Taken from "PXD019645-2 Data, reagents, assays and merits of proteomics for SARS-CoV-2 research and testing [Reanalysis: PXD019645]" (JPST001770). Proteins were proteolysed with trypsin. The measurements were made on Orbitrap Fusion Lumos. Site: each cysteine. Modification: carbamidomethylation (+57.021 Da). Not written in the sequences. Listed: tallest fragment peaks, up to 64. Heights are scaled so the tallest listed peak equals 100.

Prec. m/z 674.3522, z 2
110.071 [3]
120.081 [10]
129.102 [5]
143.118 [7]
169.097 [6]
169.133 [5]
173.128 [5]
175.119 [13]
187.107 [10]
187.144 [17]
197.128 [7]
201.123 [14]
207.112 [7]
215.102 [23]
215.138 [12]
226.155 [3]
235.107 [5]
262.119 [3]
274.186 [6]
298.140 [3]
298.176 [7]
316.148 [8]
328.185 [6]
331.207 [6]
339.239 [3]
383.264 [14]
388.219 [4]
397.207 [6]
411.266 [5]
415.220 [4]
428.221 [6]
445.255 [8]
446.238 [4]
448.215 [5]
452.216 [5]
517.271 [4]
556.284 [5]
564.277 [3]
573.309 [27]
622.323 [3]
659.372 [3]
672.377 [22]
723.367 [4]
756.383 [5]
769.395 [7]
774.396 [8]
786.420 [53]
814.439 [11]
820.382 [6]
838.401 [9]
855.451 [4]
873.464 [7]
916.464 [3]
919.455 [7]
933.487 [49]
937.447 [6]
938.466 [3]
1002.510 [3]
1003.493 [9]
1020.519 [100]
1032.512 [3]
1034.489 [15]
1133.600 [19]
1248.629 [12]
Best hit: VDISFNVQNGVR
Assignment confidence: 99%
Elemental formula: C58H94N18O19
Mass error: -3.3 ppm
Intensity explained: 69%
Cleavages seen: 11 of 11
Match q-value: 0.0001
Neutral mass: 1346.690 Da
What each peak is: y1 175.119; y2 274.186; y3 331.207; y4 445.255; y5 573.309; y6 672.377; y7 786.420; y8 933.487; y9 1020.519; y10 1133.600; y11 1248.629; b2 215.102; b3 328.185; b4 415.220; y4-NH3 428.221; y5-NH3 556.284; y7-NH3 769.395; y8-NH3 916.464; y9-H2O 1002.510; y9-NH3 1003.493; b4-H2O 397.207; a2 187.107; int IS-CO 173.128; int IS 201.123; int SF-CO 207.112; int SF 235.107; int FN 262.119; int DIS-H2O 298.140; int DIS 316.148; int SFNV 448.215; F immonium 120.081